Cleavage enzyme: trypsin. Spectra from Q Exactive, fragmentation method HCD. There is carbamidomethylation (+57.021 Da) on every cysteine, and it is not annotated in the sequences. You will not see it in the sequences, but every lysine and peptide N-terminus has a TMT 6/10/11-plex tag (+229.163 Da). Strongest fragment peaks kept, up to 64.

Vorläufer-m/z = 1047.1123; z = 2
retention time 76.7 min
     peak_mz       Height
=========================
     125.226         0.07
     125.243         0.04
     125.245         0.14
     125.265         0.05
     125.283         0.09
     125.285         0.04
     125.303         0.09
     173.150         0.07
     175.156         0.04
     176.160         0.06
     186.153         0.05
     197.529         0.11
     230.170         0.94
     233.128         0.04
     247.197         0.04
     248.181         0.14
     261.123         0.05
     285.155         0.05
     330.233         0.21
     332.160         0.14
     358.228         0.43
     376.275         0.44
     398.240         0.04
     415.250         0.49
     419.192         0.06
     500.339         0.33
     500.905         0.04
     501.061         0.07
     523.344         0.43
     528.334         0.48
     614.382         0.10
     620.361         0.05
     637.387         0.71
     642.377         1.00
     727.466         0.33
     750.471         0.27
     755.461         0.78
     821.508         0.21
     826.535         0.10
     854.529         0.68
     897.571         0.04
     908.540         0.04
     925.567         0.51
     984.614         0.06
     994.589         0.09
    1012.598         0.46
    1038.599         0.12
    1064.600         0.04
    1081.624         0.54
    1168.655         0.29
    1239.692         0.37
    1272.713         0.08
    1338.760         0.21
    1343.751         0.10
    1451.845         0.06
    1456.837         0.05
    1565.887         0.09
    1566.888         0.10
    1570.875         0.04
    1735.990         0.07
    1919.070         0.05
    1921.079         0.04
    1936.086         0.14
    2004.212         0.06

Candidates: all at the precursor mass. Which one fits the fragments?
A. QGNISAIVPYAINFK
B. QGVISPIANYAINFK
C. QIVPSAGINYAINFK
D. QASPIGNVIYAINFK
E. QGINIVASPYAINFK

Chosen: E (QGINIVASPYAINFK). Matched b and y ions: 16 for A, 12 for B, 11 for C, 11 for D and 24 for E.

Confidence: 99%
What each peak is: 230.170 (tag ion) | 233.128 (int. PY-CO) | 261.123 (int. PY) | 285.155 (int. GIN) | 330.233 (a1) | 332.160 (int. PYA) | 358.228 (b1) | 376.275 (y1) | 398.240 (int. GINI) | 415.250 (b2) | 419.192 (int. ASPY) | 500.339 (a3) | 523.344 (y2) | 528.334 (b3) | 614.382 (a4) | 637.387 (y3) | 642.377 (b4) | 727.466 (a5) | 750.471 (y4) | 755.461 (b5) | 821.508 (y5) | 826.535 (a6) | 854.529 (b6) | 897.571 (a7) | 908.540 (b7-NH3) | 925.567 (b7) | 994.589 (b8-H2O) | 1012.598 (b8) | 1038.599 (precursor-NH3++) | 1064.600 (y7-NH3) | 1081.624 (y7) | 1168.655 (y8) | 1239.692 (y9) | 1272.713 (b10) | 1338.760 (y10) | 1343.751 (b11) | 1451.845 (y11) | 1456.837 (b12) | 1565.887 (y12) | 1566.888 (y12 isotope) | 1570.875 (b13) | 1735.990 (y14)